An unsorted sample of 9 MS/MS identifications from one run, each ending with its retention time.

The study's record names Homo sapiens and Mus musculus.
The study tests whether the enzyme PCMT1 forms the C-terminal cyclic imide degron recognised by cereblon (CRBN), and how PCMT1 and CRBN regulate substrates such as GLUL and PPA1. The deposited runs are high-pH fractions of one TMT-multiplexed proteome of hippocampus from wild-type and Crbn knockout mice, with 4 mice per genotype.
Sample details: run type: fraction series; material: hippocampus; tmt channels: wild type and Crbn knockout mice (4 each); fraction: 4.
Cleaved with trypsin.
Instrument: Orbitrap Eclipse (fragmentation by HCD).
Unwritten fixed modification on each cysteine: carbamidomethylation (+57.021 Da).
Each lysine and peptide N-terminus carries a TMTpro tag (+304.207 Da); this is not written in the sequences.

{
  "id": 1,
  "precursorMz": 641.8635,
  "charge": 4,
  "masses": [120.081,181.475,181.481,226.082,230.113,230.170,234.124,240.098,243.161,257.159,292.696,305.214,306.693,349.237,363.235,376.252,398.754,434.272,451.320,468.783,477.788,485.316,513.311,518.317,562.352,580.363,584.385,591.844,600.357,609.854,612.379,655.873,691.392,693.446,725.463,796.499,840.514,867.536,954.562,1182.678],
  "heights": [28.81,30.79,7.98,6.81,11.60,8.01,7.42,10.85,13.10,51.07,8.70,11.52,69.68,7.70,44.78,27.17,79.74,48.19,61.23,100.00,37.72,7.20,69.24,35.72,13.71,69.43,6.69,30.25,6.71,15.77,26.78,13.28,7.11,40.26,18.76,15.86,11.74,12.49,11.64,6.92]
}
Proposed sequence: AHVLAASVEQATQNFLEK - 0.99
Ions assigned: 468.783 = b_7-H2O++ | 398.754 = b_5++ | 306.693 = b_3++ | 580.363 = y_2 | 513.311 = b_2 | 451.320 = y_1 | 257.159 = b_2++ | 434.272 = b_6++ | 363.235 = b_4++ | 693.446 = y_3 | 477.788 = b_7++ | 518.317 = b_8-H2O++ | 591.844 = b_9++ | 120.081 = Imm-F | 376.252 = b_1 | 612.379 = b_3 | 725.463 = b_4 | 796.499 = b_5 | 562.352 = y_2-H2O | 655.873 = b_10++ | 867.536 = b_6 | 840.514 = y_4 | 954.562 = b_7 | 230.113 = int TQ | 305.214 = tag ion | 485.316 = a_2 | 691.392 = b_11++ | 1182.678 = b_9 | 584.385 = a_3
tR = 164.7 min

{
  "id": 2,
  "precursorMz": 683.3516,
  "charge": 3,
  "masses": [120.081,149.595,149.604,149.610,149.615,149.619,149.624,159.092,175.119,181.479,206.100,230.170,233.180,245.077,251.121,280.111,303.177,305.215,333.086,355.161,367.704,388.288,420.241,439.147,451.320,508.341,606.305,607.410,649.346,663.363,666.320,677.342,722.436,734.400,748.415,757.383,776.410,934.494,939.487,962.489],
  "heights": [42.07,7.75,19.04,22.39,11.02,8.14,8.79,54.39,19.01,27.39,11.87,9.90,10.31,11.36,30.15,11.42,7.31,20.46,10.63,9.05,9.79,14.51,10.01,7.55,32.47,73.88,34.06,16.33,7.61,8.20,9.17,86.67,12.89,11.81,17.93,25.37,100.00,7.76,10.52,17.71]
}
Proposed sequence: DGEAVWFGCDVGK - 0.99
Ions assigned: 776.410 = b_5 | 677.342 = b_4 | 508.341 = y_2 | 159.092 = Imm-W | 120.081 = Imm-F | 606.305 = b_3 | 451.320 = y_1 | 305.215 = tag ion | 748.415 = a_5 | 962.489 = b_6 | 607.410 = y_3 | 722.436 = y_4 | 333.086 = int GCD | 939.487 = y_6 | 420.241 = b_1 | 934.494 = a_6 | 649.346 = a_4
tR = 121.9 min

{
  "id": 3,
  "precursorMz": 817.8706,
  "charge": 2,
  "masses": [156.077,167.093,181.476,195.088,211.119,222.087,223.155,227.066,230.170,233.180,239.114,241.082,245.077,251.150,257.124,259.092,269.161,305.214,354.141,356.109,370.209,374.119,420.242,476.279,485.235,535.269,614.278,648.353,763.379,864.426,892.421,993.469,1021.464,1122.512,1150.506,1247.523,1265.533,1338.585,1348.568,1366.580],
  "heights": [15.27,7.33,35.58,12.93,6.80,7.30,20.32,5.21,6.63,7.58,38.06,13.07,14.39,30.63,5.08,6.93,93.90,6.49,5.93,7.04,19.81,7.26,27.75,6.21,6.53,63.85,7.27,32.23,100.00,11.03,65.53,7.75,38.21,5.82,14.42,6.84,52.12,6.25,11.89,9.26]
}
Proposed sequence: DDLDEEEDTHL - 0.99
Ions assigned: 763.379 = b_4 | 269.161 = y_2 | 892.421 = b_5 | 535.269 = b_2 | 1265.533 = b_8 | 1021.464 = b_6 | 239.114 = int TH | 648.353 = b_3 | 251.150 = y_2-H2O | 420.242 = b_1 | 370.209 = y_3 | 1150.506 = b_7 | 245.077 = int DE | 241.082 = int EE-H2O | 1348.568 = b_9-H2O | 864.426 = a_5 | 1366.580 = b_9 | 993.469 = a_6 | 614.278 = y_5 | 374.119 = int DEE | 356.109 = int DEE-H2O | 259.092 = int EE | 1247.523 = b_8-H2O | 211.119 = int TH-CO | 485.235 = y_4 | 305.214 = tag ion | 1338.585 = a_9 | 354.141 = int DTH | 1122.512 = a_7 | 227.066 = int DE-H2O
tR = 83.6 min

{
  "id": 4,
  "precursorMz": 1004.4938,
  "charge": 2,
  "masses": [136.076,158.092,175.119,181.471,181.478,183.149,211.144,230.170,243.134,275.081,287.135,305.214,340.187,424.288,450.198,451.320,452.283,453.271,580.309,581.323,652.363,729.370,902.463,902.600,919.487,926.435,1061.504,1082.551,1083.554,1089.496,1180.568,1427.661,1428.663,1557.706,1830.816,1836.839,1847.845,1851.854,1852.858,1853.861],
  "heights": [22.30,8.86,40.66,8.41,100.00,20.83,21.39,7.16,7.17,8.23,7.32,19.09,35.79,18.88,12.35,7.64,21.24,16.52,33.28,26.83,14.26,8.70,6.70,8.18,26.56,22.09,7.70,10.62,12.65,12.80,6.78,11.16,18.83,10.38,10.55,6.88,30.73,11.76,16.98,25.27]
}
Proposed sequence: FEACNYPLELYER - 0.99
Ions assigned: 175.119 = y_1 | 340.187 = int PLE | 580.309 = y_4 | 581.323 = b_2 | 919.487 = y_7 | 136.076 = Imm-Y | 926.435 = b_5 | 211.144 = int PL | 452.283 = b_1 | 183.149 = int PL-CO | 305.214 = tag ion | 424.288 = a_1 | 1428.663 = y_11 isotope | 453.271 = int PLEL | 652.363 = b_3 | 1089.496 = b_6 | 1083.554 = y_8 isotope | 450.198 = y_3-NH3 | 1427.661 = y_11 | 1082.551 = y_8 | 158.092 = y_1-NH3 | 275.081 = int CN | 1061.504 = a_6 | 287.135 = y_2-NH3 | 243.134 = int LE | 902.463 = y_7-NH3
tR = 126.2 min

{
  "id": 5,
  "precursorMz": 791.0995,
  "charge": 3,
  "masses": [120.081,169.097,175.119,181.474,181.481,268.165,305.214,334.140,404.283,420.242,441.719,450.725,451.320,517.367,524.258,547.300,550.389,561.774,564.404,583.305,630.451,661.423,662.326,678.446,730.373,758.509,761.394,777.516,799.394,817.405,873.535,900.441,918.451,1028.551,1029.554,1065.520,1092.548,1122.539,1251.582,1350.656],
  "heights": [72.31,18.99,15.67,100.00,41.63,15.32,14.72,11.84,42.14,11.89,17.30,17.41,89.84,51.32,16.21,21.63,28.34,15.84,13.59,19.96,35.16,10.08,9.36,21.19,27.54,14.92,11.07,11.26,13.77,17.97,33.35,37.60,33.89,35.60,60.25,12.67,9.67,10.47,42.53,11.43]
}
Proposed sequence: DYFSTFGEVLMVQVK - 0.99
Ions assigned: 451.320 = y_1 | 120.081 = Imm-F | 1251.582 = b_8 | 900.441 = b_5-H2O | 918.451 = b_5 | 550.389 = y_2 | 730.373 = b_3 | 678.446 = y_3 | 583.305 = b_2 | 817.405 = b_4 | 305.214 = tag ion | 799.394 = b_4-H2O | 1065.520 = b_6 | 420.242 = b_1 | 334.140 = int FGE | 1350.656 = b_9 | 777.516 = y_4 | 1122.539 = b_7 | 661.423 = y_3-NH3
tR = 164.0 min

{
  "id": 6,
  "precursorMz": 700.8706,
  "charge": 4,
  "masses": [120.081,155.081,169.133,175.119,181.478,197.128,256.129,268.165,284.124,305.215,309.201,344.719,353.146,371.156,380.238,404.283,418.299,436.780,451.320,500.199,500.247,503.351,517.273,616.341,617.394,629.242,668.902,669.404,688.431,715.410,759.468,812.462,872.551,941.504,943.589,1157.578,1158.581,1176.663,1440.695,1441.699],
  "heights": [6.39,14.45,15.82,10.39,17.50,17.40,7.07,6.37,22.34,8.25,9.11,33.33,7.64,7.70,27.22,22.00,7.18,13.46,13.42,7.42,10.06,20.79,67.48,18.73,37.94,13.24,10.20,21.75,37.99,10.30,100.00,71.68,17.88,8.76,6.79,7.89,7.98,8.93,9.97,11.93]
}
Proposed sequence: VVNAAIATASSAPGESEEPVVPSASR - 0.99
Ions assigned: 759.468 = b_5 | 812.462 = y_8 | 517.273 = y_5 | 688.431 = b_4 | 617.394 = b_3 | 284.124 = int PGE | 404.283 = b_1 | 503.351 = b_2 | 616.341 = y_6 | 872.551 = b_6 | 197.128 = int PV | 169.133 = int PV-CO | 155.081 = int PG | 629.242 = int PGESEE | 1441.699 = y_14 isotope | 175.119 = y_1 | 715.410 = y_7 | 500.247 = y_5-NH3 | 1440.695 = y_14 | 941.504 = y_9 | 305.215 = tag ion | 1158.581 = y_11 isotope | 1157.578 = y_11 | 371.156 = int PGES | 500.199 = int PGESE | 256.129 = int SAP | 943.589 = b_7
tR = 116.4 min

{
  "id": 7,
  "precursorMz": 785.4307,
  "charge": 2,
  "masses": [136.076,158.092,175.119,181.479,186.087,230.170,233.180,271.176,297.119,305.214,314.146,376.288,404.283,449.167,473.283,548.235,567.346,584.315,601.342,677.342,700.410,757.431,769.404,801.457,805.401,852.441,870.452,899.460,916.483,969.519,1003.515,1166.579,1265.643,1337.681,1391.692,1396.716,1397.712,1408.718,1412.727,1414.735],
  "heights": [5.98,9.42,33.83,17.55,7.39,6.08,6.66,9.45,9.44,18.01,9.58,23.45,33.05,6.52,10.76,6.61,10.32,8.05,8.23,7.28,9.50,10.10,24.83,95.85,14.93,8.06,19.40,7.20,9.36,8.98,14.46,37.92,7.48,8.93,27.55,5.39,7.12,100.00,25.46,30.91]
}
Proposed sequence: VYSDTVQGQLR - 0.99
Ions assigned: 801.457 = y_7 | 1166.579 = y_10 | 175.119 = y_1 | 404.283 = b_1 | 769.404 = b_4 | 376.288 = a_1 | 870.452 = b_5 | 305.214 = tag ion | 1003.515 = y_9 | 473.283 = y_4 | 567.346 = b_2 | 314.146 = int QGQ | 700.410 = y_6 | 271.176 = y_2-NH3 | 158.092 = y_1-NH3 | 916.483 = y_8 | 969.519 = b_6 | 601.342 = y_5 | 852.441 = b_5-H2O | 584.315 = y_5-NH3 | 1265.643 = b_9-NH3 | 186.087 = int QG | 899.460 = y_8-NH3 | 136.076 = Imm-Y
tR = 83.3 min

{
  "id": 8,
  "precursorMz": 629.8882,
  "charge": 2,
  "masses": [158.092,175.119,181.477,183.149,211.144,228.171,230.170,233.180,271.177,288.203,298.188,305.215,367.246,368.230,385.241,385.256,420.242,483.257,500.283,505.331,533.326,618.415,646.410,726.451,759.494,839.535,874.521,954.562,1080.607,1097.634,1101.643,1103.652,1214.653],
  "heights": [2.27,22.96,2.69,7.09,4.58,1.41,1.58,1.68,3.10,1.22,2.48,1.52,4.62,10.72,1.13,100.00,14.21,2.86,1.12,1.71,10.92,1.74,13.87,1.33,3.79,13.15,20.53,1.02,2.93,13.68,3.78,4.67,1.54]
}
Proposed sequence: DILIDPIR - 0.99
Ions assigned: 385.256 = y_3 | 175.119 = y_1 | 874.521 = b_5 | 420.242 = b_1 | 646.410 = b_3 | 839.535 = y_7 | 533.326 = b_2 | 368.230 = y_3-NH3 | 183.149 = int PI-CO | 367.246 = y_3-H2O | 211.144 = int PI | 759.494 = b_4 | 271.177 = y_2-NH3 | 483.257 = y_4-NH3 | 158.092 = y_1-NH3 | 618.415 = a_3 | 505.331 = a_2 | 305.215 = tag ion | 726.451 = y_6 | 288.203 = y_2 | 500.283 = y_4
tR = 117.8 min

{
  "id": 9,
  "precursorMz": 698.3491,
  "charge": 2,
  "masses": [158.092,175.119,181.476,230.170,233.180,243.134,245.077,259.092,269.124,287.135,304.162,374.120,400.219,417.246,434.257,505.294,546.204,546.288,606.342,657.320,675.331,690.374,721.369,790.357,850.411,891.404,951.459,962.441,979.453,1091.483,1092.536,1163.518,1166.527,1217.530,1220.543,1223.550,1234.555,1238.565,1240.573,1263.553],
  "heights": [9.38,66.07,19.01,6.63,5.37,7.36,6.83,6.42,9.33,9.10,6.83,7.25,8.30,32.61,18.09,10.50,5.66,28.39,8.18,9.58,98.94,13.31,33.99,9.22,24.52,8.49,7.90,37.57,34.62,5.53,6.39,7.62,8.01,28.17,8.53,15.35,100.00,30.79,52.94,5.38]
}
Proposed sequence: EATDEELER - 0.99
Ions assigned: 675.331 = y_5 | 175.119 = y_1 | 962.441 = y_8 | 979.453 = b_6 | 721.369 = b_4 | 417.246 = y_3 | 546.288 = y_4 | 850.411 = b_5 | 434.257 = b_1 | 505.294 = b_2 | 657.320 = y_5-H2O | 158.092 = y_1-NH3 | 790.357 = y_6 | 287.135 = y_2-NH3 | 891.404 = y_7 | 400.219 = y_3-NH3 | 606.342 = b_3 | 951.459 = a_6 | 243.134 = int EL | 374.120 = int DEE | 304.162 = y_2 | 245.077 = int DE | 259.092 = int EE | 1092.536 = b_7
tR = 59.0 min